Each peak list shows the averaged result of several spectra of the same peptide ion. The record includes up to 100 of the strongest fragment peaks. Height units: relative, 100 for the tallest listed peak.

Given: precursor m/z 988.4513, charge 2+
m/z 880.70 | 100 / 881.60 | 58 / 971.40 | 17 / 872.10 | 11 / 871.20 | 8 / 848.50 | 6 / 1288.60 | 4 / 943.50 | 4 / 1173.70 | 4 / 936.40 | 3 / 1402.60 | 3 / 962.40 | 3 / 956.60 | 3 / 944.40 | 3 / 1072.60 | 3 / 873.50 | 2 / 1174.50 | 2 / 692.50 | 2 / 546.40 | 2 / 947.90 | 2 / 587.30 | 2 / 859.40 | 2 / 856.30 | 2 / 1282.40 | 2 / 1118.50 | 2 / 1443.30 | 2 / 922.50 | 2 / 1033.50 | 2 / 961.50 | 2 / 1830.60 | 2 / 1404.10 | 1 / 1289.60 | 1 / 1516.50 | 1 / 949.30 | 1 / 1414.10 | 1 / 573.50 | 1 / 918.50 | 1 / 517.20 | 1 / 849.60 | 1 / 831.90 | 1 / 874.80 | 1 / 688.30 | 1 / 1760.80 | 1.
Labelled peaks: 943.50: y8 | 1072.60: y9 +E | 1173.70: y10 +T | 1288.60: y11 +D | 880.70: y15 2+ | 871.20: y15-H2O 2+ | 944.40: y8 isotope | 1174.50: y10 isotope | 1289.60: y11 isotope
Best candidate: SEPM(ox)LNDTESYFNTAIK (prob. 99%)
Elemental formula: C85H130N20O32S
Monoisotopic mass: 1974.8881 Da
Cleavages seen: 5 of 16

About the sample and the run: Source organism: Escherichia coli. The fragments were produced by CID. Expect fragment mass errors of up to 0.5 m/z.